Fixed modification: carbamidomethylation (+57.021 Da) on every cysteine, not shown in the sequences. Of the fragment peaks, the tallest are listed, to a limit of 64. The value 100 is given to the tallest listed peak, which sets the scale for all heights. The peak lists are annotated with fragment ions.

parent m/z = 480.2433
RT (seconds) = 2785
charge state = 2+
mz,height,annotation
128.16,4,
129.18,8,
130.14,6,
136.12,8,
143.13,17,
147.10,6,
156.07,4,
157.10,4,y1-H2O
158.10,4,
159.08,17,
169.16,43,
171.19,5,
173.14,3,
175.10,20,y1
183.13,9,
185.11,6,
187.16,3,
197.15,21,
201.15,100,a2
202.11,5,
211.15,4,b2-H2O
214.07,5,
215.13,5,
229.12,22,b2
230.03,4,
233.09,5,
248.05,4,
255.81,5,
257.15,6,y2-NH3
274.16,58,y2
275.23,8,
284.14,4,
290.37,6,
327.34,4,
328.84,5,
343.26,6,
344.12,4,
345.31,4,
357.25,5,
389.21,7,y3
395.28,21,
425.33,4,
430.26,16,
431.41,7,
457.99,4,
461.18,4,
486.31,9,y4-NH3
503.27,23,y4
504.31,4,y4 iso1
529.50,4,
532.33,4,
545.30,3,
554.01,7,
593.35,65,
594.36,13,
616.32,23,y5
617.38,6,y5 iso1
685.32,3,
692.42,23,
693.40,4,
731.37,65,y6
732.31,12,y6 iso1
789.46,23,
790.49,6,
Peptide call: DLDINDVR
Posterior probability: 0.99
Other possibilities: none found
Formula: C39H66N12O16
Calculated mass: 958.4720 Da
Explained intensity: 44%
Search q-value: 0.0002
Protein: Type III restriction enzyme (MSMEI_1204, I7F7X4)
Position in protein: 257-264
Organism: Mycolicibacterium smegmatis
Measured neutral mass: 958.472 Da
Order not shown by the fragments: D1-L2

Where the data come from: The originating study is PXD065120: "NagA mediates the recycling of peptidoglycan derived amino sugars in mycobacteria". Source species: Mycolicibacterium smegmatis. Sample conditions: material: whole cells; medium: Middlebrook 7H9; time: mid-exponential phase (OD600 0.8); genotype: wild type. Digestion enzyme: trypsin. Instrument = Orbitrap Fusion. Expect fragment mass errors of up to 0.5 m/z.